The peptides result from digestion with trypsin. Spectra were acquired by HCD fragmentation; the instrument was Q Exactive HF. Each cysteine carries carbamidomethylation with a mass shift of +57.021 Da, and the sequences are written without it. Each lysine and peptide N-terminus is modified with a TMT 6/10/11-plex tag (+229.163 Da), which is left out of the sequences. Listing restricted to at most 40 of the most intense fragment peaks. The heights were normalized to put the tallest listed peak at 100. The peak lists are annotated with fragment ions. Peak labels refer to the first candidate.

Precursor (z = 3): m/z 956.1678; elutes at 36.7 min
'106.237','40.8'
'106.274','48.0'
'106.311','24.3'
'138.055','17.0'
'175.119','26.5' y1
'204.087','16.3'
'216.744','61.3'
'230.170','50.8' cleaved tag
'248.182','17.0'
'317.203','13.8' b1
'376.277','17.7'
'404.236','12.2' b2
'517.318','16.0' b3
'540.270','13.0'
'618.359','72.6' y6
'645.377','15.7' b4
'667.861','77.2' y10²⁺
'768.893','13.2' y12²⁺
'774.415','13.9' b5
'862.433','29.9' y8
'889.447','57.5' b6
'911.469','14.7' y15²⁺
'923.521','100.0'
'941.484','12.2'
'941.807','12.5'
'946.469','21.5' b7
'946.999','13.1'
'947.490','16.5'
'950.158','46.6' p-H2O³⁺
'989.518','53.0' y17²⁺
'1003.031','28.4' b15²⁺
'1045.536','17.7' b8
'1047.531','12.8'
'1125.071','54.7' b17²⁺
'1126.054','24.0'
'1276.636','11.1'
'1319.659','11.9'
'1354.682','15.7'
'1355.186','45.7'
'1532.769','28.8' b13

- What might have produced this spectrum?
  SSIQEN[Deamidated]GVSVVSDKDEDSLAATR - 99%